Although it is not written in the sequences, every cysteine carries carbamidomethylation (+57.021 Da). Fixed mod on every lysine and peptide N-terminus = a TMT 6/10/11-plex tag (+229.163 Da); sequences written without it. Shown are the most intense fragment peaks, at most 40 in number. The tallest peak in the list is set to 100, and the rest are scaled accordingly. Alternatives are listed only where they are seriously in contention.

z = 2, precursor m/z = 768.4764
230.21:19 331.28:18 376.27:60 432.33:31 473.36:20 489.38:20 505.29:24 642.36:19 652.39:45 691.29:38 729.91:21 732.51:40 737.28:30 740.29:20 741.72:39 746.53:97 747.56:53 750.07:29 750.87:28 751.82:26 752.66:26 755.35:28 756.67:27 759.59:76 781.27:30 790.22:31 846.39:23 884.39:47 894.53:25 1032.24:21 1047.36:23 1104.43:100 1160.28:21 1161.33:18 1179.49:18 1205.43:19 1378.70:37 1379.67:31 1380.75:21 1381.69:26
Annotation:
ion	m/z
y1 +K	376.27
y2 +I	489.38
y3 +Y	652.39
y4 +E	781.27
y5 +L	894.53
y7 +PL	1104.43
y8 +T	1205.43
b1 +T	331.28
b2 +T	432.33
b4 +PL	642.36
b5 +L	755.35
b6 +E	884.39
b7 +Y	1047.36
b5-H2O	737.28
precursor-H2O²⁺	759.59
ID: TTPLLEYIK
Assignment confidence: 0.99
Modified residues: only the fixed ones | Chemical formula: C67[13C]8H124N12[15N]2O19 | Intensity explained: 43% | Cleavages seen: 7 of 8 | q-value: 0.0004 | Measured neutral mass: 1534.938 Da | Residues the ladder does not order: P3-L4

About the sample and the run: The sample was taken from Homo sapiens. Conditions of this sample: run type: fraction series; material: hiPSC-derived pancreatic endocrine cells and adult pancreatic islets (mixed in TMT pool); extract: basic pH reversed-phase peptide fraction. The proteins had been digested by trypsin. Data were collected with CID fragmentation on Orbitrap Fusion. Fragments were measured at unit resolution, so match them within 0.5 m/z.